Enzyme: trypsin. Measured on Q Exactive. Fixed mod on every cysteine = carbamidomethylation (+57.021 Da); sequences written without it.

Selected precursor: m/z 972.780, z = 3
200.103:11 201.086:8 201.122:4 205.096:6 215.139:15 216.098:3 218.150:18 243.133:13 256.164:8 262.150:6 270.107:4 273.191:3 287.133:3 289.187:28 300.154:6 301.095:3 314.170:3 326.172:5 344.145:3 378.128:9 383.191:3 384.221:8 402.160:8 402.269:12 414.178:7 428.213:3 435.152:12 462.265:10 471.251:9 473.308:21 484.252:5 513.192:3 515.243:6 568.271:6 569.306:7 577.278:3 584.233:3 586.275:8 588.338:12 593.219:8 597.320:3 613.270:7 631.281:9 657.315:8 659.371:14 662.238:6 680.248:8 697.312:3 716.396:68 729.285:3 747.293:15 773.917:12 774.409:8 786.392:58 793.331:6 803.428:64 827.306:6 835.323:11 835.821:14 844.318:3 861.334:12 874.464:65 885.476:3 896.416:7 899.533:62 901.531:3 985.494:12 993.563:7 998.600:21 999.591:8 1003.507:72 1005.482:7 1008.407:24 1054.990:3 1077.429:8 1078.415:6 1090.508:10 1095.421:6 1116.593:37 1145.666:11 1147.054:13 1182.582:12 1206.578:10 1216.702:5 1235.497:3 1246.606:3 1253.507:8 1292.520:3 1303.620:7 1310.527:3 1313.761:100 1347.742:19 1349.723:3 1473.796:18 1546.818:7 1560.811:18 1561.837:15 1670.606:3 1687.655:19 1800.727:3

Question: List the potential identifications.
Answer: ITEGCGENFSGTGFDDLLEASGADALAAK, probability 99%

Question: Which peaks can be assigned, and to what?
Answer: {"201.086": "internal-EA", "201.122": "y2-NH3", "205.096": "internal-GF", "215.139": "b2", "216.098": "internal-GTG", "218.150": "y2", "243.133": "internal-LE", "256.164": "internal-ALA", "287.133": "internal-ASGA", "289.187": "y3", "300.154": "internal-DAL", "314.170": "internal-LEA", "326.172": "b3-H2O", "344.145": "internal-DDL", "378.128": "internal-FDD", "383.191": "b4-H2O", "402.269": "y4", "435.152": "internal-GFDD", "473.308": "y5", "588.338": "y6", "659.371": "y7", "716.396": "y8", "729.285": "b7-H2O", "747.293": "b7", "786.392": "y9-NH3", "803.428": "y9", "844.318": "b8-NH3", "861.334": "b8", "874.464": "y10", "985.494": "y11-H2O", "1003.507": "y11", "1008.407": "b9", "1077.429": "b10-H2O", "1078.415": "b10-NH3", "1116.593": "y12", "1235.497": "b12-H2O", "1253.507": "b12", "1292.520": "b13-H2O", "1310.527": "b13", "1670.606": "b16-NH3", "1687.655": "b16", "1800.727": "b17"}

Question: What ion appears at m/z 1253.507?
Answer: Ion b12 is the peak at m/z 1253.507: the first 12 residues (ITEGCGENFSGT), charge 1+.

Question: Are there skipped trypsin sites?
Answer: The peptide contains none.

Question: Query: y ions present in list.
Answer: y2, y3, y4, y5, y6, y7, y8, y9, y10, y11 and y12.